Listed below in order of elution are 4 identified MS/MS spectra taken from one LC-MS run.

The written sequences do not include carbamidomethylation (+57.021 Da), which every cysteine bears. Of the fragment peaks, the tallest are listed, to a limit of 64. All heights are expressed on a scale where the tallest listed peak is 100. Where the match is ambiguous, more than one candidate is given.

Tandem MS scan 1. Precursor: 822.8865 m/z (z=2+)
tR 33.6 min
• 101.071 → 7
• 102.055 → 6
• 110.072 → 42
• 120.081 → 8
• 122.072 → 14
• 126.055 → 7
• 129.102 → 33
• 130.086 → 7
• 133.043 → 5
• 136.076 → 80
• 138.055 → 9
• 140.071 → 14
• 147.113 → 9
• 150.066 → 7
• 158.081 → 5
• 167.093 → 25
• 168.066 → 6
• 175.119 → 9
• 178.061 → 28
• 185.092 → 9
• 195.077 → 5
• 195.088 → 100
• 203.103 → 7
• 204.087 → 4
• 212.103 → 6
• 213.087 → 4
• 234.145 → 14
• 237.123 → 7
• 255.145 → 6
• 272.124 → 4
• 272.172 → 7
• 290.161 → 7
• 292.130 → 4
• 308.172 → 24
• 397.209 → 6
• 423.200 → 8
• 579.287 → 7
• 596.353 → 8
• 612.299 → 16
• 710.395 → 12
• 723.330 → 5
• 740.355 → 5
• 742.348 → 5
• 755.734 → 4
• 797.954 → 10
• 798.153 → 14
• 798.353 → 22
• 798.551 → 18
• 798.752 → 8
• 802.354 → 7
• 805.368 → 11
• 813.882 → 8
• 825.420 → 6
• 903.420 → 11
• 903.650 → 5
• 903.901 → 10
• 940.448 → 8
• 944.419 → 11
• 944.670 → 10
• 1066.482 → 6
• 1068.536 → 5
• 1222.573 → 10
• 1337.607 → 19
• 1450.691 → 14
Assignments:
m/z 147.113: y1
m/z 234.145: y2
m/z 397.209: y3
m/z 612.299: y6
m/z 740.355: y7
m/z 903.420: y8
m/z 1066.482: y9
m/z 1222.573: y11
m/z 1337.607: y12
m/z 1450.691: y13
m/z 195.088: b2
m/z 308.172: b3
m/z 423.200: b4
m/z 579.287: b6
m/z 742.348: b7
m/z 129.102: y1-H2O
m/z 130.086: y1-NH3
m/z 723.330: y7-NH3
m/z 290.161: b3-H2O
m/z 167.093: a2
m/z 813.882: parent-H2O++
m/z 272.124: internal N[Deamidated]GV
m/z 292.130: internal YQ
m/z 101.071: immonium Q
m/z 110.072: immonium H
m/z 136.076: immonium Y
Peptide: GHLN[Deamidated]GVYYQGGTYSK (prob. 0.99)
From protein: Fibrinogen gamma chain (FGG, P02679); Taxon: Homo sapiens; Measured neutral mass: 1643.758 Da

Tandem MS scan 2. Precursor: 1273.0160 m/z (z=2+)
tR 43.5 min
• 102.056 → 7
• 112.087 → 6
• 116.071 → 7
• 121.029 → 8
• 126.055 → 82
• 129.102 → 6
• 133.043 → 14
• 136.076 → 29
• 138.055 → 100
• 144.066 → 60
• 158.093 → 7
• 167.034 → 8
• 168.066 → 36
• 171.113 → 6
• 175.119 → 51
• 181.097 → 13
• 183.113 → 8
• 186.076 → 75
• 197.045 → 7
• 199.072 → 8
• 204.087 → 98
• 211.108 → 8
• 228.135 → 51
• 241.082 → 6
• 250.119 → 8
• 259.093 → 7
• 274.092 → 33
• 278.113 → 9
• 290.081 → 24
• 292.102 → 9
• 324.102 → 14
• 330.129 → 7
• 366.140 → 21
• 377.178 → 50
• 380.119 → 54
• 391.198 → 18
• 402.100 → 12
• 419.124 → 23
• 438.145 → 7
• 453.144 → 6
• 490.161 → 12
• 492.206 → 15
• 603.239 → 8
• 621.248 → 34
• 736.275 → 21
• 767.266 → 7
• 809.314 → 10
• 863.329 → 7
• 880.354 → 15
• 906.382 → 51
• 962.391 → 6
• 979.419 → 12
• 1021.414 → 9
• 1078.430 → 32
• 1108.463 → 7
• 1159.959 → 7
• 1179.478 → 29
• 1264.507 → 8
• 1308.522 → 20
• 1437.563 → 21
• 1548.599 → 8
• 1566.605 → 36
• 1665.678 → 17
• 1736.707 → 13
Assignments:
m/z 175.119: y1
m/z 377.178: y3
m/z 492.206: y4
m/z 621.248: y5
m/z 736.275: y6
m/z 906.382: y8
m/z 1021.414: y9
m/z 1078.430: y10
m/z 1179.478: y11
m/z 1308.522: y12
m/z 1437.563: y13
m/z 1566.605: y14
m/z 1665.678: y15
m/z 1736.707: y16
m/z 228.135: b2
m/z 391.198: b3
m/z 809.314: b6
m/z 880.354: b7
m/z 979.419: b8
m/z 1108.463: b9
m/z 158.093: y1-NH3
m/z 603.239: y5-H2O
m/z 1548.599: y14-H2O
m/z 211.108: b2-NH3
m/z 863.329: b7-NH3
m/z 962.391: b8-NH3
m/z 1264.507: parent-NH3++
m/z 171.113: internal AV
m/z 241.082: internal EE-H2O
m/z 250.119: internal NY-CO
m/z 259.093: internal EE
m/z 278.113: internal NY
m/z 290.081: internal CE
m/z 324.102: internal YC
m/z 330.129: internal EEA
m/z 419.124: internal CEE
m/z 438.145: internal NYC
m/z 453.144: internal YCE
m/z 490.161: internal CEEA
m/z 102.056: immonium E
m/z 112.087: immonium R-NH3
m/z 133.043: immonium C(cam)
m/z 136.076: immonium Y
Peptide: LNYCEEAVEEETGDGLDEDSDR (prob. 0.99)
From protein: Prothrombin (F2, P00734); Taxon: Homo sapiens; Measured neutral mass: 2544.017 Da

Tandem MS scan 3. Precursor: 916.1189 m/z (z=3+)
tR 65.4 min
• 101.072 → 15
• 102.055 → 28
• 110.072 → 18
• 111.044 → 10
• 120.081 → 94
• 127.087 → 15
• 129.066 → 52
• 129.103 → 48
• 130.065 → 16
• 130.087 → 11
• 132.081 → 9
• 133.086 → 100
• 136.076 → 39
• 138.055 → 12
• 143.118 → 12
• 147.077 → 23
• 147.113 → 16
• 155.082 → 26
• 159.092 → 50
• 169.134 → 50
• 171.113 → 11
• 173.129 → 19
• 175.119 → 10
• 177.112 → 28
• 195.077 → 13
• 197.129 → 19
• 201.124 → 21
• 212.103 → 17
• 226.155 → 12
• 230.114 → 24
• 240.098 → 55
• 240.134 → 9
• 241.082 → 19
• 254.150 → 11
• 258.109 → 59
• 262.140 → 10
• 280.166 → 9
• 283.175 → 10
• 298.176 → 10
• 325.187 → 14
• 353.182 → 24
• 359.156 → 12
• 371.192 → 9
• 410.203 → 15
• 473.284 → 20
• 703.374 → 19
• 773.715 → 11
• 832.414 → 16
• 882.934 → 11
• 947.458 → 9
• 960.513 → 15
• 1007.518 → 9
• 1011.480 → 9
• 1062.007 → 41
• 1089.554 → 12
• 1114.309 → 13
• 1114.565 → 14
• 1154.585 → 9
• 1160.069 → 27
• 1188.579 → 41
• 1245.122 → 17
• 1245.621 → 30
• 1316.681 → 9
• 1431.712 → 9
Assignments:
m/z 147.077: y1
m/z 473.284: y4
m/z 703.374: y6
m/z 832.414: y7
m/z 960.513: y8
m/z 1089.554: y9
m/z 1316.681: y11
m/z 1431.712: y12
m/z 882.934: y14++
m/z 947.458: y15++
m/z 1011.480: y16++
m/z 1062.007: y17++
m/z 1160.069: y19++
m/z 1188.579: y20++
m/z 1245.122: y21++
m/z 258.109: b2
m/z 371.192: b3
m/z 129.066: y1-H2O
m/z 240.098: b2-H2O
m/z 241.082: b2-NH3
m/z 353.182: b3-H2O
m/z 410.203: b4-H2O
m/z 102.055: a1
m/z 230.114: a2
m/z 127.087: internal GP-CO
m/z 143.118: internal LG-CO
m/z 155.082: internal GP
m/z 169.134: internal PV-CO
m/z 171.113: internal LG
m/z 173.129: internal VT-CO
m/z 197.129: internal PV
m/z 201.124: internal VT
m/z 254.150: internal GPV
m/z 280.166: internal PVT-H2O
m/z 298.176: internal PVT
m/z 359.156: internal TQE
m/z 101.072: immonium Q
m/z 120.081: immonium F
m/z 159.092: immonium W
m/z 1245.621: y21++ isotope
Peptide: EQLGPVTQEFWDNLEKETEGLRQ (prob. 0.99)
From protein: Apolipoprotein A-I (APOA1, P02647); Taxon: Homo sapiens; Measured neutral mass: 2745.335 Da

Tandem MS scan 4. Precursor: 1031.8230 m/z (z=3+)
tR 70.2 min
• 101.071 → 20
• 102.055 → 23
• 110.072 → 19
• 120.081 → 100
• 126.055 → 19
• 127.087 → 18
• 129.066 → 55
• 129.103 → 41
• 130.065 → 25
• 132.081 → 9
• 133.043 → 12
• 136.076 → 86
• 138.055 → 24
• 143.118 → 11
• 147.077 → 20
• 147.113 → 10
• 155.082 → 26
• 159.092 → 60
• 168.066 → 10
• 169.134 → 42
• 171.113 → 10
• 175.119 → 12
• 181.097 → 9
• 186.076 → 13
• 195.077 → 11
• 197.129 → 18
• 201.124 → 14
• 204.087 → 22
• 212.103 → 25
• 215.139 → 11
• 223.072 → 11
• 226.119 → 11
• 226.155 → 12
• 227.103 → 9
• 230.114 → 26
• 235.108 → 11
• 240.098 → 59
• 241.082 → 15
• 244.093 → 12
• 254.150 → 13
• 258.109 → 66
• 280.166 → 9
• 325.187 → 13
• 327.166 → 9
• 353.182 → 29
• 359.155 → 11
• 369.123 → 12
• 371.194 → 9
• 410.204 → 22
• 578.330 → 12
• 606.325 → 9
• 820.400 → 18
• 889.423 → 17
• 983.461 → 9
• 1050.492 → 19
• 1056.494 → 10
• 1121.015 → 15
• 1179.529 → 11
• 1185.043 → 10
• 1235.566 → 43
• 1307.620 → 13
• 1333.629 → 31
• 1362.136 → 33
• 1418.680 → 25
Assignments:
m/z 820.400: y7
m/z 1050.492: y9
m/z 1179.529: y10
m/z 1307.620: y11
m/z 1056.494: y17++
m/z 1121.015: y18++
m/z 1185.043: y19++
m/z 1235.566: y20++
m/z 1333.629: y22++
m/z 1362.136: y23++
m/z 1418.680: y24++
m/z 258.109: b2
m/z 371.194: b3
m/z 240.098: b2-H2O
m/z 241.082: b2-NH3
m/z 353.182: b3-H2O
m/z 410.204: b4-H2O
m/z 606.325: b6-H2O
m/z 102.055: a1
m/z 230.114: a2
m/z 127.087: internal GP-CO
m/z 143.118: internal LG-CO
m/z 155.082: internal GP
m/z 169.134: internal PV-CO
m/z 171.113: internal LG
m/z 197.129: internal PV
m/z 201.124: internal VT
m/z 254.150: internal GPV
m/z 359.155: internal TQE
m/z 101.071: immonium Q
m/z 120.081: immonium F
m/z 159.092: immonium W
Peptide: EQLGPVTQEFWDNLEKETEGLRQEMS (prob. 0.90)
From protein: Apolipoprotein A-I (APOA1, P02647); Taxon: Homo sapiens; Measured neutral mass: 3092.447 Da

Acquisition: Organism of origin: Homo sapiens. The study characterizes chondroitin sulfate linkage and heavy-chain cross-linkage region glycopeptides of the inter-alpha-trypsin inhibitor complex (bikunin) from human plasma, urine and cerebrospinal fluid. Tryptic glycopeptides were enriched by strong anion exchange with stepwise NaCl elution, partially depolymerized with chondroitinase ABC, and analyzed by LC-MS/MS under varying HCD conditions, including sodium adduct analysis and beta elimination. Acquired with HCD fragmentation.